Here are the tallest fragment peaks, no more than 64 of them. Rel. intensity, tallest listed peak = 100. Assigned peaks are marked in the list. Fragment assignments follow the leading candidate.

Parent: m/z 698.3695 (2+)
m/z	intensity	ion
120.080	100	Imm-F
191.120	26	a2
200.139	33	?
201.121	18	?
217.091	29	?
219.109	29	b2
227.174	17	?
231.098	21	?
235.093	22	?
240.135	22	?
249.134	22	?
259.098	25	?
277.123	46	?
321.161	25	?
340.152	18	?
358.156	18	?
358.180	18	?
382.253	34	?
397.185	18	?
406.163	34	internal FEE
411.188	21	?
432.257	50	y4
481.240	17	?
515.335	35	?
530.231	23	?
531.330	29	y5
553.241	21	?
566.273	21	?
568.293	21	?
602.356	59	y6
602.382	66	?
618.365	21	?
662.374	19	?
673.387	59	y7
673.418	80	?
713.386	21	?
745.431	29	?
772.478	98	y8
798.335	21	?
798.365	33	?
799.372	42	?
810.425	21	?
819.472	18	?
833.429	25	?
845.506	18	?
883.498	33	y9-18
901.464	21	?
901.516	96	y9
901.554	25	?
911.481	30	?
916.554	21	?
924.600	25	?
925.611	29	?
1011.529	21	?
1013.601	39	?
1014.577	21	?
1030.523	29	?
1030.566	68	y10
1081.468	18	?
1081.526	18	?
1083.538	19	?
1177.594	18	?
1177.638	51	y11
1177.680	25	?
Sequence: AFFEEVAAVASVR
Assignment confidence: confident
Mods: none; Chemical formula: C64H98N16O19; Mass error: +3.6 ppm; Explained intensity: 36%

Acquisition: The proteins had been digested by trypsin.